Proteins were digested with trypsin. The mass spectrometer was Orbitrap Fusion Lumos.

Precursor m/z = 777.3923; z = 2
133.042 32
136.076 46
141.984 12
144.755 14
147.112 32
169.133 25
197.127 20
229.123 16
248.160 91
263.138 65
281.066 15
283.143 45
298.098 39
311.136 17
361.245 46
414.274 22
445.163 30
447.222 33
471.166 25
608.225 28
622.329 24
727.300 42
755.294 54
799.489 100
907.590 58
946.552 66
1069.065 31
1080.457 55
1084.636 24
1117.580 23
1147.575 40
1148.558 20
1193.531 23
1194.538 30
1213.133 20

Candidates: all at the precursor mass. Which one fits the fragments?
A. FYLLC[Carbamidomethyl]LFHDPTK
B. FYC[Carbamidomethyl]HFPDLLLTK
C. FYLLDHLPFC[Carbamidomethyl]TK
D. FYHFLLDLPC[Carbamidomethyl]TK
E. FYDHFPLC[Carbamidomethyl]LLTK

Candidate B. Per candidate, the matched b and y ions number 4 for A, 12 for B, 4 for C, 4 for D and 7 for E.

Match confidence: 99%
Fragment ions:
m/z 147.112: y1
m/z 248.160: y2
m/z 361.245: y3
m/z 799.489: y7
m/z 946.552: y8
m/z 622.329: y10++
m/z 311.136: b2
m/z 471.166: b3
m/z 608.225: b4
m/z 755.294: b5
m/z 1080.457: b8
m/z 1193.531: b9
m/z 283.143: a2
m/z 727.300: a5
m/z 445.163: int C[Carbamidomethyl]HF
m/z 133.042: imm C(cam)
m/z 136.076: imm Y
m/z 1194.538: b9 iso1